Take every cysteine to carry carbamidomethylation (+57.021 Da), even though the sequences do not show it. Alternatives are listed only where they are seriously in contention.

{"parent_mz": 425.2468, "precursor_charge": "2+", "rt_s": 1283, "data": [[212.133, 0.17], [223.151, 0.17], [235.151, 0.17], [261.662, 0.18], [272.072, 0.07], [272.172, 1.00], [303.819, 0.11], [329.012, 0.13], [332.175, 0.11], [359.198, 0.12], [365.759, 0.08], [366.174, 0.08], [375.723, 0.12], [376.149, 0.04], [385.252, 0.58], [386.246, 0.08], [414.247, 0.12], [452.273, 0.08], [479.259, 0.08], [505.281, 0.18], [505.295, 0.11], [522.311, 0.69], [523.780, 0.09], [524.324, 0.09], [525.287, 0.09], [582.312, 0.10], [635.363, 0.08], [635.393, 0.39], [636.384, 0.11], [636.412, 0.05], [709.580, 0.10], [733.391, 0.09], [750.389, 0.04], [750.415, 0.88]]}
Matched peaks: 261.662 [y4^2], 272.172 [y2], 366.174 [int EVH], 375.723 [y6^2], 385.252 [y3], 479.259 [int EVHL], 505.281 [y4-NH3], 522.311 [y4], 733.391 [y6-NH3], 750.415 [y6]
Candidate: VEVHLPR
Certainty: 80%
Other candidates: something else 20%

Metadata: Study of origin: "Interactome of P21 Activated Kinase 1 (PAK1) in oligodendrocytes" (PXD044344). Taxonomy: Rattus norvegicus. The study asks which proteins bind P21-activated kinase 1 (PAK1) in oligodendrocytes, to find candidate regulators that keep PAK1 inactive during myelin formation. PAK1 was immunoprecipitated from primary rat oligodendrocyte cultures and its binding partners were identified by mass spectrometry. The sample: material: primary oligodendrocyte culture cells; treatment: anti-PAK1 immunoprecipitation; time: 4 days in vitro; extract: PAK1 immunoprecipitate, in-gel trypsin digest. Proteins were cut into peptides with trypsin. MS/MS acquired on timsTOF Pro.